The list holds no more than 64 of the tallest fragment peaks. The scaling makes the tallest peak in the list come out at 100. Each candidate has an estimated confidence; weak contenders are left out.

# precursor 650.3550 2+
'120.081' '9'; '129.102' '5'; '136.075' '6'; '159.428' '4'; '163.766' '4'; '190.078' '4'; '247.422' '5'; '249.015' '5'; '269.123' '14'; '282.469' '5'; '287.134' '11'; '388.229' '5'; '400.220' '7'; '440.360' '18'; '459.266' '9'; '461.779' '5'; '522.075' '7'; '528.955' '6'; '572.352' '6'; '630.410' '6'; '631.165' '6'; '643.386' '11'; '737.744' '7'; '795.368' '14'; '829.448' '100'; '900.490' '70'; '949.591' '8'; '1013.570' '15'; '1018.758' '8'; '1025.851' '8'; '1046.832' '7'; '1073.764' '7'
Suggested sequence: GTQLAGEAIANVR
P(correct): 99%
Could also be: n/a
Monoisotopic mass: 1298.6943 Da
Error: +0.9 ppm
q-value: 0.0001
Precursor neutral mass: 1298.695 Da
Stretches of unproven order: G1-Q3, G6-E7, N11-R13
Ion assignments:
269.123,b3-H2O+
287.134,b3+
388.229,y3+
400.220,b4+
459.266,y4+
572.352,y5+
643.386,y6+
829.448,y8+
900.490,y9+
1013.570,y10+

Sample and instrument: Sample species: Arabidopsis thaliana. The sample: strain: Col-0; extract: anti-YFP co-immunoprecipitate. Digest: trypsin. Which instrument? Q Exactive. The peak lists were processed by MaxQuant, which moves fragments of known charge to their 1+ m/z.